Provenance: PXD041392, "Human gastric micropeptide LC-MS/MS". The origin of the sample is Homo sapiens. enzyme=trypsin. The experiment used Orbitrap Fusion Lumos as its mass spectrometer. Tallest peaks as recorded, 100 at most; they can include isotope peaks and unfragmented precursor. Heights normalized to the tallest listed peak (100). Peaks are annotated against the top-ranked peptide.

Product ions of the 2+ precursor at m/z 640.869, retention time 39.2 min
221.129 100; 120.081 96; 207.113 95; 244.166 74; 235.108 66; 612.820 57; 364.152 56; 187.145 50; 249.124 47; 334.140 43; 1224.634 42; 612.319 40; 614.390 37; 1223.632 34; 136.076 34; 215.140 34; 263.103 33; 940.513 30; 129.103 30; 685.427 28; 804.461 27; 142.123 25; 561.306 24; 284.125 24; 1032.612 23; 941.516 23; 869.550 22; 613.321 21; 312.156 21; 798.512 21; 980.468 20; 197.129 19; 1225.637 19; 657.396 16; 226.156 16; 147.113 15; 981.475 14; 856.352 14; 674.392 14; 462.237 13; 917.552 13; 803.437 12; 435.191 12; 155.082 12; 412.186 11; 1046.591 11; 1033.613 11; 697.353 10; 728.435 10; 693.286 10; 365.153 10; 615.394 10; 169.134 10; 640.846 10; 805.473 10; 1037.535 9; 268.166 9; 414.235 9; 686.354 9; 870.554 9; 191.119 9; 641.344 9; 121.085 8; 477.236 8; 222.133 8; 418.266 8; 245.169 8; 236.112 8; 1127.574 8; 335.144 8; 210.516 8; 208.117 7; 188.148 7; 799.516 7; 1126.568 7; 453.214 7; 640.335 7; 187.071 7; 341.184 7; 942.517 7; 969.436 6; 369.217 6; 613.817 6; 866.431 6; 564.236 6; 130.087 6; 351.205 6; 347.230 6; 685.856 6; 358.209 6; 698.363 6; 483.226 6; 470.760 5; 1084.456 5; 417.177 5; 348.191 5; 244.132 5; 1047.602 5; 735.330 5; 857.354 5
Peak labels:
  120.081 immonium F
  121.085 immonium F iso1
  129.103 y1-H2O
  130.087 y1-NH3
  136.076 immonium Y
  147.113 y1
  221.129 a2
  222.133 a2 iso1
  249.124 b2
  268.166 int(APV)
  347.230 y3
  348.191 int(YAL)
  369.217 int(PVAT)
  412.186 b3
  418.266 y4
  483.226 b4
  614.390 y6
  615.394 y6 iso1
  685.427 y7
  798.512 y8
  799.516 y8 iso1
  869.550 y9
  870.554 y9 iso1
  1032.612 y10
  1033.613 y10 iso1
Suggested sequence: TFYALAPVATVK
Assignment confidence: 0.99
Mods: none
Theoretical neutral mass: 1279.7176 Da
Taxon: Homo sapiens
Measured neutral mass: 1279.723 Da
Order not fixed by the main ion series: T1-F2, P7-V8, T10-V11